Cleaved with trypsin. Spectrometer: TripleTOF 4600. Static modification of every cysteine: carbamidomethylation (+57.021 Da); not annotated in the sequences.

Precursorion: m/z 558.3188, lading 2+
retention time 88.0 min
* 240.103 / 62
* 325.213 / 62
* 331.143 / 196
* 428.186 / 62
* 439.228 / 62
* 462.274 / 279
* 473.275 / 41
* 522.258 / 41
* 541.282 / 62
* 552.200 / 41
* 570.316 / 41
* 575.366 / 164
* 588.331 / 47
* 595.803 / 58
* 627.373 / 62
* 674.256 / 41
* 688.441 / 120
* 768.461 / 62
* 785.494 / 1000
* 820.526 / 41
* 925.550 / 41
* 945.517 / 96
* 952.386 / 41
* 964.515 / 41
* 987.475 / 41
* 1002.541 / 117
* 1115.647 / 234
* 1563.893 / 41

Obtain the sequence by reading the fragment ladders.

The precursor sits at m/z 558.3188 with charge 2+, so the neutral mass is 1114.623 Da.

y-ion ladder, read starting at the C-terminus, from H2O plus a proton (19.018):
y 462.274: +443.256 = residues left unassigned
y 688.441: +226.167 = a mass that would fit L/I + L/I
y 785.494: +97.053 = P
y 945.517: +160.023 = C(+57.02)
y 1002.541: +57.024 = G
The whole peptide (MH+) lies 113.09 above the last y ion, matching L/I

With a proton (1.007) as the starting point, the b ladder from the N-terminus reads:
b 331.143: +330.136 = residues left unassigned
b 541.282: +210.139 = a gap that may be L/I + P (this step gives no order)

Between the cleavages of b 541.282 and y 688.441, by the precursor mass: 113.09 = L/I
Between the cleavages of b 541.282 and y 462.274, by the precursor mass: 113.08 = L/I

Putting the steps together: LGCPLL{443.256}. This is not a full sequence. L stands for leucine or isoleucine, which have the same mass.

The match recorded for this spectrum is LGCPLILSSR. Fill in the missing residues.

Gap 443.256 -> LSSR (443.249)
The peptide's calculated mass is 1114.617 Da.

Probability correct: 0.99
Peak identities: 785.494 is y7, 462.274 is y4, 331.143 is b3, 688.441 is y6, 1002.541 is y9, 945.517 is y8, 541.282 is b5, 768.461 is y7-NH3